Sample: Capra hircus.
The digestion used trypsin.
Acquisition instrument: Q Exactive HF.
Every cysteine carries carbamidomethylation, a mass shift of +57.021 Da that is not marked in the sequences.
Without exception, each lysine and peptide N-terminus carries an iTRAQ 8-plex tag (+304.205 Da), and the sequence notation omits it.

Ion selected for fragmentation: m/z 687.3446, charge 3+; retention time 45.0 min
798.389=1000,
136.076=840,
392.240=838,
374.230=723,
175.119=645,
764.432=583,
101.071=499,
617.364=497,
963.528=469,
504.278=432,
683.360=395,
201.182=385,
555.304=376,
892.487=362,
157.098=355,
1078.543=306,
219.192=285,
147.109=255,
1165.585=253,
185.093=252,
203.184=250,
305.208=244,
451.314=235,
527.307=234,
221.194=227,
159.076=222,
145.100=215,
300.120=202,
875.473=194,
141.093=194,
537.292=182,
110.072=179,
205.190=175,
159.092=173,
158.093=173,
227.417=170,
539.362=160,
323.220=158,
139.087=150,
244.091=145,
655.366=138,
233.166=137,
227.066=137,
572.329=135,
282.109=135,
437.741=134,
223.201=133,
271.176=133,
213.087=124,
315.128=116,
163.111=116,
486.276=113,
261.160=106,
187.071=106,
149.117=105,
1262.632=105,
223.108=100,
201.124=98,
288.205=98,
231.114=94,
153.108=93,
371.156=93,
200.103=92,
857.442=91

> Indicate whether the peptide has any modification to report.
Yes - deamidation on N7.

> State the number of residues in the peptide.
It has 15 residues.

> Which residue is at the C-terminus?
Arginine, symbol R.

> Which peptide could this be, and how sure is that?
SYQDPSN(deam)AQFLESIR
How sure: very high

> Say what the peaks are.
imm. Q: 101.071
imm. Y: 136.076
internal PS-CO: 157.098
y1-NH3: 158.093
internal N(deam)A-CO: 159.076
y1: 175.119
internal PS: 185.093
internal N(deam)A: 187.071
internal AQ: 200.103
internal SI: 201.124
internal DP: 213.087
internal FL-CO: 233.166
internal QD: 244.091
internal FL: 261.160
y2-NH3: 271.176
internal DPS-H2O: 282.109
y2: 288.205
internal DPS: 300.120
internal N(deam)AQ: 315.128
internal PSN(deam)A: 371.156
b1: 392.240
y7-H2O^2: 437.741
y4-H2O: 486.276
y4: 504.278
a2: 527.307
b2-H2O: 537.292
b2: 555.304
y5: 617.364
a3: 655.366
b3: 683.360
y6: 764.432
b4: 798.389
y7-NH3: 875.473
y7: 892.487
y8: 963.528
y9: 1078.543
y10: 1165.585
y11: 1262.632

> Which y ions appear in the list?
y1, y2, y4, y5, y6, y7, y8, y9, y10 and y11.

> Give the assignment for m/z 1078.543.
What appears at m/z 1078.543 is y9, namely the last 9 residues (NAQFLESIR), charge 1+.

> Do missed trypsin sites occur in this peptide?
None.